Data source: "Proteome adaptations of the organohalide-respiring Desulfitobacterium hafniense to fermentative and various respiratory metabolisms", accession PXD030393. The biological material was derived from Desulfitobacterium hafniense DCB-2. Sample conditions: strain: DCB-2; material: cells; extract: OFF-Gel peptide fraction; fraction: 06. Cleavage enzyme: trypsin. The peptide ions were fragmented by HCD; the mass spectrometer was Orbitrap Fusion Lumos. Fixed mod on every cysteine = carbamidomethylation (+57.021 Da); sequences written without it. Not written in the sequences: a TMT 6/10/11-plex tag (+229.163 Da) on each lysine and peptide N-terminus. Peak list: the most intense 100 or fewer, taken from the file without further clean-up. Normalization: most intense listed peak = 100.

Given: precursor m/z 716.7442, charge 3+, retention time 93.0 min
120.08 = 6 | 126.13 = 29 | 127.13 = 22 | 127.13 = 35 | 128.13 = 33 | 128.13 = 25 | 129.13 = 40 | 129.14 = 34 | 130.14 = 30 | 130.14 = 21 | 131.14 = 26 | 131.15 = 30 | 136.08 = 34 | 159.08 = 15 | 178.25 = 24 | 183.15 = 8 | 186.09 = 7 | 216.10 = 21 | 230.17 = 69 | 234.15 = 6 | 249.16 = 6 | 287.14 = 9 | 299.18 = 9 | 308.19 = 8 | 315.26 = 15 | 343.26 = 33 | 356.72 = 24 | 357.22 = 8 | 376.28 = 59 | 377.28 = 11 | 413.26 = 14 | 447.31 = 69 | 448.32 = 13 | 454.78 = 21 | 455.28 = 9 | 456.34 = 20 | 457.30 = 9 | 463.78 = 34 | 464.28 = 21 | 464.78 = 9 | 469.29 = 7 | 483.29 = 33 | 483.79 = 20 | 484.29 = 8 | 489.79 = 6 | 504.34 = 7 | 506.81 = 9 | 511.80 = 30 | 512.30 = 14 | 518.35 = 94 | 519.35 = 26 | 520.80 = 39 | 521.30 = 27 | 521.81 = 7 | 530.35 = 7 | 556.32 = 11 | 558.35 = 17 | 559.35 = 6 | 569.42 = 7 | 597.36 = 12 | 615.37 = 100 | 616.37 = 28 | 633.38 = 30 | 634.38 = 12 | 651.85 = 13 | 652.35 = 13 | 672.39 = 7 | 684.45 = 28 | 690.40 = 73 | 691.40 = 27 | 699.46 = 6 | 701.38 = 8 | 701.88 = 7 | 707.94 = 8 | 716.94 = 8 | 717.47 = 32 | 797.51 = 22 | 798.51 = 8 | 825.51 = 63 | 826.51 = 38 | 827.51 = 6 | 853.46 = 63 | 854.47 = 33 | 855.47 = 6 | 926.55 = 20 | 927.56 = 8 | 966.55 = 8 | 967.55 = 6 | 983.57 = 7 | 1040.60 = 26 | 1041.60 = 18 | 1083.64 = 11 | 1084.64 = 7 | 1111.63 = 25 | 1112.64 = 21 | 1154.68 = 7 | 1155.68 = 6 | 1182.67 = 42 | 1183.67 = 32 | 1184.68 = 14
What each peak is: 376.28 = y1 +K, 447.31 = y2 +A, 518.35 = y3 +A, 633.38 = y4 +N[Deamidated], 690.40 = y5 +G, 853.46 = y6 +Y, 966.55 = y7 +I, 343.26 = b1 +I, 457.30 = b3 +GG, 558.35 = b4 +T, 615.37 = b5 +G, 825.51 = b7 +PL, 926.55 = b8 +T, 983.57 = b9 +G, 1040.60 = b10 +G, 1111.63 = b11 +A, 1182.67 = b12 +A, 597.36 = b5-H2O, 315.26 = a1, 530.35 = a4, 797.51 = a7, 1083.64 = a11, 1154.68 = a12, 159.08 = int GT, 186.09 = int GGA, 216.10 = int GGT, 287.14 = int TGGA, 136.08 = immonium Y, 230.17 = cleaved tag, 126.13 = tag reporter, 127.13 = tag reporter, 127.13 = tag reporter, 128.13 = tag reporter, 128.13 = tag reporter, 129.13 = tag reporter, 129.14 = tag reporter, 130.14 = tag reporter, 130.14 = tag reporter, 131.14 = tag reporter, 131.15 = tag reporter, 377.28 = y1 iso1, 448.32 = y2 iso1, 519.35 = y3 iso1, 559.35 = b4 iso1, 616.37 = b5 iso1, 634.38 = y4 iso1, 691.40 = y5 iso1, 798.51 = a7 iso1, 826.51 = b7 iso1, 827.51 = b7 iso2, 854.47 = y6 iso1, 855.47 = y6 iso2, 927.56 = b8 iso1, 967.55 = y7 iso1, 1041.60 = b10 iso1, 1084.64 = a11 iso1, 1112.64 = b11 iso1, 1155.68 = a12 iso1, 1183.67 = b12 iso1, 1184.68 = b12 iso2
Assignment: IGGTGPLTGGAAIYGN[Deamidated]AAK [0.99]
PTMs: deamidation on N16
Molecular formula: C90[13C]8H160N22[15N]2O29
Monoisotopic mass: 2147.1992 Da
Error: +5.4 ppm
Bond coverage: 16 of 18
Protein match: Extracellular ligand-binding receptor (Dhaf_4926, B8G0I4)
Residues: 49-67
Order taken from the database: P6-L7